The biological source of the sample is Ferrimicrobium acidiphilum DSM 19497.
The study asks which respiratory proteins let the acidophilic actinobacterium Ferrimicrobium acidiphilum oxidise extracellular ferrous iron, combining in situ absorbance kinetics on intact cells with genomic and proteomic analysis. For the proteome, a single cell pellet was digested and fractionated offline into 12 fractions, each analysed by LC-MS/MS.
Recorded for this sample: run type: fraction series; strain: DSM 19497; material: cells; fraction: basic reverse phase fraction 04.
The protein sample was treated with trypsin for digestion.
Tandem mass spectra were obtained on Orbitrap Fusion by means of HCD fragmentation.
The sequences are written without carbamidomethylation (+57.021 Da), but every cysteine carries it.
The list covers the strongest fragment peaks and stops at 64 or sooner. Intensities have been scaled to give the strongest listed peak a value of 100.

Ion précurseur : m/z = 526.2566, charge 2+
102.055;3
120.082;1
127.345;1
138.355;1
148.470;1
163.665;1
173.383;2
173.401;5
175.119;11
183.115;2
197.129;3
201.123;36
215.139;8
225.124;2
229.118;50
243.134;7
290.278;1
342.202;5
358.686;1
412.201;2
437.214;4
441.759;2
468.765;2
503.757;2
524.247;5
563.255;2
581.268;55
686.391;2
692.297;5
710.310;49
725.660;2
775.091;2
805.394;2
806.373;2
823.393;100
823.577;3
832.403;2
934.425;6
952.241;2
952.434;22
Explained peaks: 175.119 -> y1 +R, 437.214 -> y3 +FD, 524.247 -> y4 +S, 581.268 -> y5 +G, 710.310 -> y6 +E, 823.393 -> y7 +L, 412.201 -> y7++, 952.434 -> y8 +E, 229.118 -> b2 +VE, 342.202 -> b3 +L, 563.255 -> y5-H2O, 692.297 -> y6-H2O, 806.373 -> y7-NH3, 934.425 -> y8-H2O, 201.123 -> a2, 215.139 -> int(EL-CO), 225.124 -> int(EL-H2O), 243.134 -> int(EL), 102.055 -> imm. E, 120.082 -> imm. F
Top candidate: VELEGSFDR
Match confidence: 99%
Modified residues: none | Monoisotopic mass: 1050.4982 Da | Backbone bonds with an ion: 7 of 8 | Protein match: tRNA (adenine(58)-N(1))-methyltransferase TrmI (trmI, A0A0D8FX65) | Location: 164-172 | Protein's organism: Ferrimicrobium acidiphilum | Precursor neutral mass: 1050.499 Da | Peptide ends: one end was not made by the enzyme